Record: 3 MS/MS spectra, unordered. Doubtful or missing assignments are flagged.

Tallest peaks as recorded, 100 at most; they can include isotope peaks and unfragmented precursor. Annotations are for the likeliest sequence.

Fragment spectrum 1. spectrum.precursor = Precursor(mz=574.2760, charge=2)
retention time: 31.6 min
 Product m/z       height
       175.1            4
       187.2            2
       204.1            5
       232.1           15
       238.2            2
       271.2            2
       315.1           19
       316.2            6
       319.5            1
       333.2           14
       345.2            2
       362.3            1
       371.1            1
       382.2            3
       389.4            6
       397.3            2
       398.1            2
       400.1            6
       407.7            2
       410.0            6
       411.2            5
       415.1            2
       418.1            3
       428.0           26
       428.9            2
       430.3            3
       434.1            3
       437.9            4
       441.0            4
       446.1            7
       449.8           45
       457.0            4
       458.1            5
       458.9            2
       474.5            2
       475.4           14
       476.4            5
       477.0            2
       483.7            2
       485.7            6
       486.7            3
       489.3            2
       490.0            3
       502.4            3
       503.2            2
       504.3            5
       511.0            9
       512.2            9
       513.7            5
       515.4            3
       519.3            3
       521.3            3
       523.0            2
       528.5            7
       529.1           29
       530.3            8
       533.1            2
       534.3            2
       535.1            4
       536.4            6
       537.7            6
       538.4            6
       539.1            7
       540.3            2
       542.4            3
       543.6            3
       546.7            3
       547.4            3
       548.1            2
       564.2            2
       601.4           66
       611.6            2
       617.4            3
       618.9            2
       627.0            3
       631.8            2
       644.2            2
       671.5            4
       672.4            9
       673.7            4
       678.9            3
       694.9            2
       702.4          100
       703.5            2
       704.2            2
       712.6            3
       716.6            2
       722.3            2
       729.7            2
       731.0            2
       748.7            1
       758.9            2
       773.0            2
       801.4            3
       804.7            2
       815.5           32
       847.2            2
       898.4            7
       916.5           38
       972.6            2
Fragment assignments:
175.1	y1+
389.4	y3+
504.3	y4+
601.4	y5+
702.4	y6+
815.5	y7+
916.5	y8+
232.1	b2+
333.2	b3+
449.8	y8-H2O++
315.1	b3-H2O+
529.1	b5-H2O+
204.1	a2+
519.3	a5+
530.3	b5-H2O+ 13C
703.5	y6+ 13C
Peptide: C[Carbamidomethyl]ATITPDE[Methyl]AR (prob. 85%)
Precursor mass error: +3.1 ppm | Matched intensity: 56% | Residues the ladder does not order: C1-A2, E8-A9

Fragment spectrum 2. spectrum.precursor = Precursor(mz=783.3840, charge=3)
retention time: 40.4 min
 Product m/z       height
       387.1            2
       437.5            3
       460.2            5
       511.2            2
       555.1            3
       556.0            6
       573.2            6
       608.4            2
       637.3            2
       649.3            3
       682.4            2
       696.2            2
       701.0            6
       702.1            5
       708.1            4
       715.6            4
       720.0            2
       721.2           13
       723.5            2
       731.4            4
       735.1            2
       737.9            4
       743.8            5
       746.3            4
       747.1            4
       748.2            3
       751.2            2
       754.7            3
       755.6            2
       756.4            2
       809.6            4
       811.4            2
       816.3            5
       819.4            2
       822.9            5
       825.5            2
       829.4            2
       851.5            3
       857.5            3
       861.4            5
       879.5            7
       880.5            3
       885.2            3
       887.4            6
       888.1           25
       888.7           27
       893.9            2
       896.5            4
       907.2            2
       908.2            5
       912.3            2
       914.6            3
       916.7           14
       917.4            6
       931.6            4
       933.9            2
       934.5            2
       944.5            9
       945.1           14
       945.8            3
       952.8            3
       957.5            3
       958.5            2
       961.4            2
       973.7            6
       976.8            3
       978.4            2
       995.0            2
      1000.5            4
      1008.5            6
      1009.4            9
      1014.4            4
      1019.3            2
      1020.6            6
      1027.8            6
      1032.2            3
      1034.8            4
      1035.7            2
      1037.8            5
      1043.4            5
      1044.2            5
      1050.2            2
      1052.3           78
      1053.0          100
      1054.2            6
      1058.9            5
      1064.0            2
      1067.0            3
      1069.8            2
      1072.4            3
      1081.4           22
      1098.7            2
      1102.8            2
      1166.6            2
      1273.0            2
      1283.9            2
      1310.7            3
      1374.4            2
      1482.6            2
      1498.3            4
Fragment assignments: -
Peptide: no reliable match

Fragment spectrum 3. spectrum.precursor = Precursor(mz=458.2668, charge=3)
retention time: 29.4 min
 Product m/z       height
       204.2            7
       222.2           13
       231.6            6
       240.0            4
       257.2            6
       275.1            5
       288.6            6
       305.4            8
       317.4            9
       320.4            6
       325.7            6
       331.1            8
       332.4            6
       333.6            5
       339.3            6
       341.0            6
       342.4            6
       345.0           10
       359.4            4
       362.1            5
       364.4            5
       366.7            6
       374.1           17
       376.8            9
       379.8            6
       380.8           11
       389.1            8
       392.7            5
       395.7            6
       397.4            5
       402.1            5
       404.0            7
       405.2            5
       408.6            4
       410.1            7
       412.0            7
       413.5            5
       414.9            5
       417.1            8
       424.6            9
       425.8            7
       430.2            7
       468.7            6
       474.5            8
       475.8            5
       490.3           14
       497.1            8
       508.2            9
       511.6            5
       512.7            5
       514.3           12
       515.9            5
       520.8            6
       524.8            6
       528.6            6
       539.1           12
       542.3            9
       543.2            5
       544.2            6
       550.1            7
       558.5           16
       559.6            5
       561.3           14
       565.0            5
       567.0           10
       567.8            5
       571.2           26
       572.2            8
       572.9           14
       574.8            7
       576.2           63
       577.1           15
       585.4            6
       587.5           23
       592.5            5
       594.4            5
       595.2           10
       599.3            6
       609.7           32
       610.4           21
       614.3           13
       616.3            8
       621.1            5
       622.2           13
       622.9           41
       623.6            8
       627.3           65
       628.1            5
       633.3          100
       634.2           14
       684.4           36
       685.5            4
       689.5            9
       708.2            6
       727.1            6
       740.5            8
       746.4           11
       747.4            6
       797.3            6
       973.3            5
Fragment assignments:
275.1	y2+
576.2	y4+
633.3	y5+
317.4	y5++
746.4	y6+
374.1	y6++
430.2	y7++
587.5	y10++
622.9	y11++
514.3	b5+
627.3	b6+
740.5	b7+
610.4	b6-NH3+
305.4	b6-H2O++
577.1	y4+ 13C
628.1	b6+ 13C
634.2	y5+ 13C
747.4	y6+ 13C
Peptide: KATVNLLGD[Carbamidomethyl]EKK (prob. 50%) / KATVNLLGDE[Carbamidomethyl]KK (prob. 15%)

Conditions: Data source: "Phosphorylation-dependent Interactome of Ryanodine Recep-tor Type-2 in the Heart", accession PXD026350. The sample comes from Mus musculus. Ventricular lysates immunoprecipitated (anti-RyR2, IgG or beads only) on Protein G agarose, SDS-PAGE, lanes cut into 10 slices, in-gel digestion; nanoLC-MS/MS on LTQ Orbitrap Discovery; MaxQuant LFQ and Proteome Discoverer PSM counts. The sample was digested using trypsin. Setup: LTQ Orbitrap Discovery, CID. Low-resolution MS/MS; allow 0.5 m/z on fragment masses.